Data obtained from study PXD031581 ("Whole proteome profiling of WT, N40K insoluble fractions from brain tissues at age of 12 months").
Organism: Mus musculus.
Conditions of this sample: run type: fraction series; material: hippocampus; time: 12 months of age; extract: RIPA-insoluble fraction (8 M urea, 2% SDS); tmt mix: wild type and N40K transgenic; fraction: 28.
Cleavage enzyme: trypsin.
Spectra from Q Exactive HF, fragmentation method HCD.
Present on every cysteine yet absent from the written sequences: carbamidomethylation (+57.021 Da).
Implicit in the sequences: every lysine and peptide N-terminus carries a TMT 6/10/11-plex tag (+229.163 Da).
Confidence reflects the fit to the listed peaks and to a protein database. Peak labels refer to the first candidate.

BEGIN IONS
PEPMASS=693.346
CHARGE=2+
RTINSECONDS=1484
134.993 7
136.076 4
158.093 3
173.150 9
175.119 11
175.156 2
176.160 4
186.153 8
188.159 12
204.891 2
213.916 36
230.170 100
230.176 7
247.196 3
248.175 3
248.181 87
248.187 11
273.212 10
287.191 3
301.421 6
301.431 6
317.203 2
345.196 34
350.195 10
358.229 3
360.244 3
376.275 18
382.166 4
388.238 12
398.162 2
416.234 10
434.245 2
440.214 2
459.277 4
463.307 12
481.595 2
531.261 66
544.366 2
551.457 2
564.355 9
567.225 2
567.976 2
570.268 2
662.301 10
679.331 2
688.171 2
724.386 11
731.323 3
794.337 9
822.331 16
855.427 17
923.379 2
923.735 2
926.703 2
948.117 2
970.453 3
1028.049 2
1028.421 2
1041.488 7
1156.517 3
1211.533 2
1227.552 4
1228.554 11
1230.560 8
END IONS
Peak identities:
whole tag	230.17
b3	531.26
b1	345.20
y1	376.28
y5	855.43
b5	822.33
y2	463.31
a2	388.24
y4	724.39
b2	416.23
b4	662.30
a5	794.34
y3	564.36
y7	1041.49
y6	970.45
a1	317.20
b6	923.38
Leading candidate: DADMCTSK (near certain, 99%)
Elemental formula: C50[13C]8H98N12[15N]2O20S2; Calculated monoisotopic mass: 1384.6732 Da; Intensity explained: 51%; Measured neutral mass: 1384.677 Da; Order not shown by the fragments: none